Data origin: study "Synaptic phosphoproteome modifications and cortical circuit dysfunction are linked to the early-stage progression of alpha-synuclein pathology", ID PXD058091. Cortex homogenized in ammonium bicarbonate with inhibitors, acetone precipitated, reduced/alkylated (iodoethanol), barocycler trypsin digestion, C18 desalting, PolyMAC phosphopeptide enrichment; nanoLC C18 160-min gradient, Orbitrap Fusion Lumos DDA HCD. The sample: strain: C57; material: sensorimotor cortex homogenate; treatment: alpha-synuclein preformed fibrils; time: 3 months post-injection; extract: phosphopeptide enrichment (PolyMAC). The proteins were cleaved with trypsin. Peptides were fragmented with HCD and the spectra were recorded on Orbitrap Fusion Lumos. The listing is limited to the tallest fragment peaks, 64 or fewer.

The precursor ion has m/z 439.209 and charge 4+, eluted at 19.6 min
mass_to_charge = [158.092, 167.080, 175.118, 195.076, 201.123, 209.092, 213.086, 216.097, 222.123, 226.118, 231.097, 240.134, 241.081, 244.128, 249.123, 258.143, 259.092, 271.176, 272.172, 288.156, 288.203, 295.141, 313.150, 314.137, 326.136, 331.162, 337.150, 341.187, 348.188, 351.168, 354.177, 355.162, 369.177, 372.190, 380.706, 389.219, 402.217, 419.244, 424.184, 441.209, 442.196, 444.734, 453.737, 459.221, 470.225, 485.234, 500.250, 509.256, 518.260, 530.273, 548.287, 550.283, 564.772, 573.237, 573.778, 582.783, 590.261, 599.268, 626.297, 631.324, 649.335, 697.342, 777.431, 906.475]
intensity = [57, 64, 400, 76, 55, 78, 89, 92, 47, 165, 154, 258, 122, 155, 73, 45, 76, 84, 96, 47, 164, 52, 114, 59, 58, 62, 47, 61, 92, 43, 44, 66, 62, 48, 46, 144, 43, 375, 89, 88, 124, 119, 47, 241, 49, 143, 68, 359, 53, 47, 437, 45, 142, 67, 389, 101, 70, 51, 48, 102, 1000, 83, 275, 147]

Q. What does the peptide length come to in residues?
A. It has 14 residues.

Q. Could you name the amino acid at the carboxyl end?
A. Arginine (R)

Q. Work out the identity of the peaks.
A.
mz,ion
158.092,y1-NH3
175.118,y1
213.086,int TE-H2O
216.097,int SQ
226.118,b2-H2O
231.097,int TE
240.134,int EK-H2O
241.081,int EE-H2O
244.128,b2
258.143,int EK
259.092,int EE
271.176,y2-NH3
288.203,y2
313.150,b3-H2O
314.137,b3-NH3
331.162,b3
380.706,y6-NH3++
389.219,y6++
402.217,y3-NH3
419.244,y3
441.209,b4-H2O
442.196,b4-NH3
444.734,y7-H2O++
453.737,y7++
459.221,b4
509.256,y8-H2O++
518.260,y8++
530.273,y4-H2O
548.287,y4
573.237,b5-NH3
573.778,y9-H2O++
582.783,y9++
590.261,b5
631.324,y5-H2O
649.335,y5
777.431,y6
906.475,y7

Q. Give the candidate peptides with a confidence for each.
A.
  DKSQMEEEKTEMIR: 99%

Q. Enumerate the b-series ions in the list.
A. b2, b3, b4 and b5.

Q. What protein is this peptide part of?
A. 1-phosphatidylinositol 4,5-bisphosphate phosphodiesterase beta-1 (Plcb1, Q9Z1B3), residues 1087 to 1100 (not unique: other genes encoding it, 1).

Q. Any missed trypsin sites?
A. It contains 2, located after K2 and K9.